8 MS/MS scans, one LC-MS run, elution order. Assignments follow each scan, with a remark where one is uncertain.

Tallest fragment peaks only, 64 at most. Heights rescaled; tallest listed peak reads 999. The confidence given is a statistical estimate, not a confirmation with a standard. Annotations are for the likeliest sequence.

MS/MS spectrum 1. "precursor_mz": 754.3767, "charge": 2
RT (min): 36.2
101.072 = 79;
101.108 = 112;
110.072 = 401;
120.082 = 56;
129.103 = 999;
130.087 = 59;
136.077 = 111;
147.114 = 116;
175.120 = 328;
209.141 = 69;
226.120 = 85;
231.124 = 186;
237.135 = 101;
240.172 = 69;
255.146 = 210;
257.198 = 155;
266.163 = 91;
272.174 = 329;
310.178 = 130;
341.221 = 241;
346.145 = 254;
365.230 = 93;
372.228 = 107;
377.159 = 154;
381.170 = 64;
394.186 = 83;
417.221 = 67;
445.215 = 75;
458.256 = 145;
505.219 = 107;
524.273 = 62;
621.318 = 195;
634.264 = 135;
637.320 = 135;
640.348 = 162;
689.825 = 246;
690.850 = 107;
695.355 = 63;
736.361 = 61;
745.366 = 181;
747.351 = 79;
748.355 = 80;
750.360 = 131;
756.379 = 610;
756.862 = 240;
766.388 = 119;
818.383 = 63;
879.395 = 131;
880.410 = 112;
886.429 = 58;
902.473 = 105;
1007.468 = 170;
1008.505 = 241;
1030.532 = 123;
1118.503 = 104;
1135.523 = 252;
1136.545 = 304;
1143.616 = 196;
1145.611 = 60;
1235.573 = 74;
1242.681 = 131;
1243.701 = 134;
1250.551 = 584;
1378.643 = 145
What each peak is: 175.120 -> y1; 272.174 -> y2; 458.256 -> y3; 621.318 -> y4; 750.360 -> y5; 879.395 -> y6; 1007.468 -> y7; 1135.523 -> y8; 1250.551 -> y9; 1378.643 -> y10; 689.825 -> y10²⁺; 257.198 -> b2; 372.228 -> b3; 886.429 -> b7; 1235.573 -> b9; 255.146 -> y2-NH3; 1118.503 -> y8-NH3; 240.172 -> b2-NH3; 101.108 -> a1; 745.366 -> prec-NH3²⁺; 101.072 -> Q immonium; 136.077 -> Y immonium
Matches:
- KKDQQEEYWPR selected as M+1, probability 99%

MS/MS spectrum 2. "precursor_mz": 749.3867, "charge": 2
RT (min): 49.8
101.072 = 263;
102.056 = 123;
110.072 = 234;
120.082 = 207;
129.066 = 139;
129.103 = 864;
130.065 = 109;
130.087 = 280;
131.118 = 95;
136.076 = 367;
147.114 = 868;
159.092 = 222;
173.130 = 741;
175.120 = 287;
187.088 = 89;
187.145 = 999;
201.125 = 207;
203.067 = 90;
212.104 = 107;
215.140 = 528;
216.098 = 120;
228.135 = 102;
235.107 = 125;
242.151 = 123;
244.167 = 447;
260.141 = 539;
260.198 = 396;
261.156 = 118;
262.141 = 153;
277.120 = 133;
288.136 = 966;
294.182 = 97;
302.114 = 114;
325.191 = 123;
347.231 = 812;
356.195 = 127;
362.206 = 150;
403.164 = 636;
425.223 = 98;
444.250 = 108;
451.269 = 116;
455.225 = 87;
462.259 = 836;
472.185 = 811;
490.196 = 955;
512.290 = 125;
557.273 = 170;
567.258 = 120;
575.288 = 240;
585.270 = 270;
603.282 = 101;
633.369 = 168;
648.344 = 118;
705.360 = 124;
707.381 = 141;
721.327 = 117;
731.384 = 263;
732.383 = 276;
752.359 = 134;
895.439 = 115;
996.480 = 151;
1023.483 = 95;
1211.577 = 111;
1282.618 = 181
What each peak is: 147.114 -> y1; 262.141 -> y2; 512.290 -> y4; 732.383 -> y6; 895.439 -> y7; 996.480 -> y8; 1211.577 -> y10; 1282.618 -> y11; 215.140 -> b2; 129.103 -> y1-H2O; 130.087 -> y1-NH3; 187.145 -> a2; 101.072 -> Q immonium; 110.072 -> H immonium; 136.076 -> Y immonium
Matches:
- TIASQTYGYHIDK selected as M+1, probability 90%

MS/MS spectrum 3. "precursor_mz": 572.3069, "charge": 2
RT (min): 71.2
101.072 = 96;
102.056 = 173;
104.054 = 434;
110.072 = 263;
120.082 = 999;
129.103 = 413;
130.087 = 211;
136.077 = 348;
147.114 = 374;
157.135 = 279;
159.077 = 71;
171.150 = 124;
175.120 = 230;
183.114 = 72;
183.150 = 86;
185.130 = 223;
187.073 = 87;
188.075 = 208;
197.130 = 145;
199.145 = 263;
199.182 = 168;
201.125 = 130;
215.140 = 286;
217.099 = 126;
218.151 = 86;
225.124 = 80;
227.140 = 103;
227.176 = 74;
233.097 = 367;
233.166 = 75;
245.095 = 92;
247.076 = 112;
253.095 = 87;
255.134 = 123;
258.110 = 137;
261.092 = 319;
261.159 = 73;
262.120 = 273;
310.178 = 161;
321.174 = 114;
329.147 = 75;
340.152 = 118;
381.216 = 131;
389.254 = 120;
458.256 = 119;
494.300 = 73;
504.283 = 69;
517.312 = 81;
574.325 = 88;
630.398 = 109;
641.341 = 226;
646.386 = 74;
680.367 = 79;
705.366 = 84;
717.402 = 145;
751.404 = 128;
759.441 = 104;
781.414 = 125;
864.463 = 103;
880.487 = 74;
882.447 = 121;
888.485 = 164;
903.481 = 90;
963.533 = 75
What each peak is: 147.114 -> y1; 218.151 -> y2; 381.216 -> y3; 494.300 -> y4; 781.414 -> y7; 880.487 -> y8; 262.120 -> b2; 129.103 -> y1-H2O; 130.087 -> y1-NH3; 201.125 -> y2-NH3; 245.095 -> b2-NH3; 102.056 -> E immonium; 120.082 -> F immonium; 136.077 -> Y immonium
Matches:
- FNVGETIYAK selected as M+2, probability 99%

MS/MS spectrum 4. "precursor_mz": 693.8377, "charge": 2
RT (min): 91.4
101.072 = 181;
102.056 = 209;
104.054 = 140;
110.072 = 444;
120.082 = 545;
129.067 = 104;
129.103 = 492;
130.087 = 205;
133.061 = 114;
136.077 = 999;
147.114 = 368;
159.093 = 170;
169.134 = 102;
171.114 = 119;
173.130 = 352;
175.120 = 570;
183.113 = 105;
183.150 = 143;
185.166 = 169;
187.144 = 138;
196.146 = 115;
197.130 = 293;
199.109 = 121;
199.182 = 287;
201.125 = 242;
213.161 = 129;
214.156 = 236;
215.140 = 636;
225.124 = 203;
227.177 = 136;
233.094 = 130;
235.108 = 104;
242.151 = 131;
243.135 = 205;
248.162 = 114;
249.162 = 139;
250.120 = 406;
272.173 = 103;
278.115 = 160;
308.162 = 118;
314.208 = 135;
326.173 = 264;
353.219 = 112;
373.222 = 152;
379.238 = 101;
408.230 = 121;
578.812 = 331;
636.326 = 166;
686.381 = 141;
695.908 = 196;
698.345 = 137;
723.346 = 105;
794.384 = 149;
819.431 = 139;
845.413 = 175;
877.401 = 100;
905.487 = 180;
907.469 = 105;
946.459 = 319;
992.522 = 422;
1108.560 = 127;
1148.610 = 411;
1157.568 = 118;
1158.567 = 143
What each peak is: no ion series assigned
Matches: unidentified

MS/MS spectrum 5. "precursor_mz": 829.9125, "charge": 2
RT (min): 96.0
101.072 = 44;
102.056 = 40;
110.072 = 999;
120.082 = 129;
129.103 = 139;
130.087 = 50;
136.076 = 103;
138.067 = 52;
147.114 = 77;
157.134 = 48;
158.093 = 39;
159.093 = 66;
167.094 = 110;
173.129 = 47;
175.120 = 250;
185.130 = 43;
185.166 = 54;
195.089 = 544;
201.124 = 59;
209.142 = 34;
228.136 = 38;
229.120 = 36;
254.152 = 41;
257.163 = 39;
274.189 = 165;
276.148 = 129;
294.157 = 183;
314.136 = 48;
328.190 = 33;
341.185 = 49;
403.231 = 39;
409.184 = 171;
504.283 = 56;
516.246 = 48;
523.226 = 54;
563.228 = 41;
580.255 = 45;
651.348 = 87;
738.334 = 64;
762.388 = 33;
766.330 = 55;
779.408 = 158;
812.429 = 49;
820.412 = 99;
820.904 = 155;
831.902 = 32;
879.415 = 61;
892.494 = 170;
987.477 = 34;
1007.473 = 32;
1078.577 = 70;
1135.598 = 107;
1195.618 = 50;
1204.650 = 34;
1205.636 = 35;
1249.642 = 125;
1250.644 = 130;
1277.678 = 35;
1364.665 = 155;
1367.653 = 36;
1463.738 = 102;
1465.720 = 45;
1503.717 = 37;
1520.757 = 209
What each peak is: 175.120 -> y1; 274.189 -> y2; 403.231 -> y3; 504.283 -> y4; 651.348 -> y5; 779.408 -> y6; 892.494 -> y7; 1078.577 -> y8; 1135.598 -> y9; 1249.642 -> y10; 1364.665 -> y11; 1463.738 -> y12; 1520.757 -> y13; 195.089 -> b2; 294.157 -> b3; 409.184 -> b4; 523.226 -> b5; 580.255 -> b6; 766.330 -> b7; 879.415 -> b8; 1007.473 -> b9; 158.093 -> y1-NH3; 257.163 -> y2-NH3; 762.388 -> y6-NH3; 1503.717 -> y13-NH3; 276.148 -> b3-H2O; 563.228 -> b6-NH3; 167.094 -> a2; 738.334 -> a7; 820.412 -> prec-H2O²⁺; 820.904 -> prec-NH3²⁺; 201.124 -> internal EV-CO; 229.120 -> internal EV; 101.072 -> Q immonium; 102.056 -> E immonium; 110.072 -> H immonium; 120.082 -> F immonium; 159.093 -> W immonium; 1250.644 -> y10 M+1
Matches:
- HGVDNGWIQFTEVR selected as M+1, probability 99%

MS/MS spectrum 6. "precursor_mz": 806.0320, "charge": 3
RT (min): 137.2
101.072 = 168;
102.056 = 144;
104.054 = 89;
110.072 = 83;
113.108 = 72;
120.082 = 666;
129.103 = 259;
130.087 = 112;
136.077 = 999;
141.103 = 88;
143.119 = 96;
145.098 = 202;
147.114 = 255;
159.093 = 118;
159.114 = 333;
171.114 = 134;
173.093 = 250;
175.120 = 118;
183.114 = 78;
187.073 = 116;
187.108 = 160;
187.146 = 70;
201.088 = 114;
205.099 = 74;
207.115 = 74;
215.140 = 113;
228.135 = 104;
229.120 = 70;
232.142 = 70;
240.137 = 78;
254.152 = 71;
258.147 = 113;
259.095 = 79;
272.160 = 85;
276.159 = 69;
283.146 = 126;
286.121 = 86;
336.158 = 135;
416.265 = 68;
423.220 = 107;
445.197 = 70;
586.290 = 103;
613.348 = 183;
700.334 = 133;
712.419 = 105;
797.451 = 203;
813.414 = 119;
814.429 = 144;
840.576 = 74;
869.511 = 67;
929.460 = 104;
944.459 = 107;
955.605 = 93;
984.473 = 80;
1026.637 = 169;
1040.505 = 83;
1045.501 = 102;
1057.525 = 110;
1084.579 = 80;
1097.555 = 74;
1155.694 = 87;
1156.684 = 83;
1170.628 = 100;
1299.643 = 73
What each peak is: 147.114 -> y1; 276.159 -> y2; 423.220 -> y3; 586.290 -> y4; 700.334 -> y5; 813.414 -> y6; 944.459 -> y7; 1045.501 -> y8; 173.093 -> b2; 336.158 -> b3; 129.103 -> y1-H2O; 130.087 -> y1-NH3; 258.147 -> y2-H2O; 145.098 -> a2; 143.119 -> internal LG-CO; 171.114 -> internal LG; 187.073 -> internal GE; 205.099 -> internal FG; 228.135 -> internal IN; 101.072 -> Q immonium; 102.056 -> E immonium; 104.054 -> M immonium; 120.082 -> F immonium; 136.077 -> Y immonium
Matches:
- TAYFGELGENC(cam)QTMINYFEK selected as M+1, probability 98%

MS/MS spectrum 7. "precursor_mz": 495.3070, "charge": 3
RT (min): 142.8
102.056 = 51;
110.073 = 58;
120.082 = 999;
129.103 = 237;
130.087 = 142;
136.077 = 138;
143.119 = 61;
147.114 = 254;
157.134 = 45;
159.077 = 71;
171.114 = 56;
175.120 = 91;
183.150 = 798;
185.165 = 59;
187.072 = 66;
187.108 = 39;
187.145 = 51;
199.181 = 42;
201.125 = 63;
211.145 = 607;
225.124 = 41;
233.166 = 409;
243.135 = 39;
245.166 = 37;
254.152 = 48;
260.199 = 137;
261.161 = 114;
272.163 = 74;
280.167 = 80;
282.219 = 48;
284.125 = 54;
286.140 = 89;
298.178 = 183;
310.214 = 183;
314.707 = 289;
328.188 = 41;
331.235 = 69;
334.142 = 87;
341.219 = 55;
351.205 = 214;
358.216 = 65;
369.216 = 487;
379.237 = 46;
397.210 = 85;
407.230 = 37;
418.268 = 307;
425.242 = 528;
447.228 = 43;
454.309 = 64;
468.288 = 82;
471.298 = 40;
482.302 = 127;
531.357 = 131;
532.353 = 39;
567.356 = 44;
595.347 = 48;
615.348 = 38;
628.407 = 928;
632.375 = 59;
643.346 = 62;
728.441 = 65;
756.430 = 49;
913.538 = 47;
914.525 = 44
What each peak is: 147.114 -> y1; 260.199 -> y2; 331.235 -> y3; 418.268 -> y4; 531.357 -> y5; 628.407 -> y6; 314.707 -> y6²⁺; 913.538 -> y9; 261.161 -> b2; 358.216 -> b3; 471.298 -> b4; 756.430 -> b7; 129.103 -> y1-H2O; 130.087 -> y1-NH3; 201.125 -> y4-NH3²⁺; 233.166 -> a2; 728.441 -> a7; 143.119 -> internal AV-CO; 159.077 -> internal SA; 171.114 -> internal AV; 183.150 -> internal LP-CO; 187.072 -> internal DA; 211.145 -> internal LP; 254.152 -> internal ISA-H2O; 272.163 -> internal ISA; 280.167 -> internal PIS-H2O; 286.140 -> internal VDA; 298.178 -> internal PIS; 310.214 -> internal PLV; 328.188 -> internal LVD; 369.216 -> internal PISA; 425.242 -> internal PLVD; 482.302 -> internal PISAI; 595.347 -> internal PLVDAV; 120.082 -> F immonium
Matches:
- FLPLVDAVPISAIK selected as M+1, probability 99%

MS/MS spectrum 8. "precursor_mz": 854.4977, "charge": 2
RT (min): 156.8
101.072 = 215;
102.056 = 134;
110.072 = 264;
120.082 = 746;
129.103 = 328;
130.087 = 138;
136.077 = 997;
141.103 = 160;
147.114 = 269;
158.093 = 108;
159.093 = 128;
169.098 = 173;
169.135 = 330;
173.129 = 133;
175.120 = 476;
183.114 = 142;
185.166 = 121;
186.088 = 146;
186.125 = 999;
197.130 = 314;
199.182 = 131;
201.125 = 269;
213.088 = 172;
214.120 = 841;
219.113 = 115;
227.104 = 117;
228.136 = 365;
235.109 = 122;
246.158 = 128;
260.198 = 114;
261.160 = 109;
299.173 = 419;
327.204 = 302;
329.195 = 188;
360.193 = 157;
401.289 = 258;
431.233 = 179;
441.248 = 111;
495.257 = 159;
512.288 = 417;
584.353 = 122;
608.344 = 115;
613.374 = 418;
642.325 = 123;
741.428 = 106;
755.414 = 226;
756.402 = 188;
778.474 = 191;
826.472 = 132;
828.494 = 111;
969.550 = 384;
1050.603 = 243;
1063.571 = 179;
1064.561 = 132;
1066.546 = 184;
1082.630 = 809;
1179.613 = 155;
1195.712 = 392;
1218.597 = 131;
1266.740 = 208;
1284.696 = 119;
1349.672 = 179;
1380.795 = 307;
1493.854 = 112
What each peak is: 175.120 -> y1; 401.289 -> y3; 613.374 -> y5; 741.428 -> y6; 969.550 -> y8; 1082.630 -> y9; 1195.712 -> y10; 1266.740 -> y11; 1380.795 -> y12; 214.120 -> b2; 327.204 -> b3; 441.248 -> b4; 512.288 -> b5; 158.093 -> y1-NH3; 495.257 -> b5-NH3; 608.344 -> b6-NH3; 186.125 -> a2; 186.088 -> internal NA; 213.088 -> internal PD; 228.136 -> internal IN; 299.173 -> internal INA; 101.072 -> Q immonium
Matches:
- NVINAIIDLQPDLIR selected as M+1, probability 99%

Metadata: The sample material stems from Candida albicans. Sample details: material: isolated mitochondria; extract: FASP trypsin digest. Digestion enzyme: trypsin. Spectra were acquired by HCD fragmentation; the instrument was LTQ Orbitrap Elite.